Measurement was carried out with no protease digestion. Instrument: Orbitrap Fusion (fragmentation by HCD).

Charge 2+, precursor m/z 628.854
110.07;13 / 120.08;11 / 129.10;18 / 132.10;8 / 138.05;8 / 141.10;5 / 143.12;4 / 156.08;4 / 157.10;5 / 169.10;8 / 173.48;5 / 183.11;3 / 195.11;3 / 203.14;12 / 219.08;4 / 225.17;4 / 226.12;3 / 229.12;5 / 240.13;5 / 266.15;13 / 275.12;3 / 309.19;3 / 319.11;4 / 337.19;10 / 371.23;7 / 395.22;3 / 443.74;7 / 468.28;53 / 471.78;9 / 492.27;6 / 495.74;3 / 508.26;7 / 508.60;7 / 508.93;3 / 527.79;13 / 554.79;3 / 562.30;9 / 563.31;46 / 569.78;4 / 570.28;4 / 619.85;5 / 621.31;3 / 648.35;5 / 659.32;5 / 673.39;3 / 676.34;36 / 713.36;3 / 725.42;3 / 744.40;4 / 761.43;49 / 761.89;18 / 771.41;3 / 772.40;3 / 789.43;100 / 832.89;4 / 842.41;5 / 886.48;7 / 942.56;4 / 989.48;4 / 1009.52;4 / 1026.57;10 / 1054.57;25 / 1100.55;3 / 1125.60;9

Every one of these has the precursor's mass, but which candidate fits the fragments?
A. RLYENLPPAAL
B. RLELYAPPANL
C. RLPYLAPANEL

Answer A: RLYENLPPAAL. Matches among the b and y ions: 15 for A, 3 for B and 3 for C.

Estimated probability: 99%
Assignments: b6 = 789.43, y5 = 468.28, a6 = 761.43, b10++ = 563.31, b5 = 676.34, b9 = 1054.57, PPA internal = 266.15, b9++ = 527.79, y2 = 203.14, PPAA internal = 337.19, a9 = 1026.57, b10 = 1125.60, b4 = 562.30, y1 = 132.10, PA internal = 169.10, b7++ = 443.74, y4 = 371.23, b7 = 886.48, b8++ = 492.27, PAA internal = 240.13, PA-CO internal = 141.10, precursor-H2O++ = 619.85, a5 = 648.35, b5-NH3 = 659.32, b6-H2O = 771.41, PP internal = 195.11, b6++ = 395.22, b6-NH3 = 772.40, b10-NH3++ = 554.79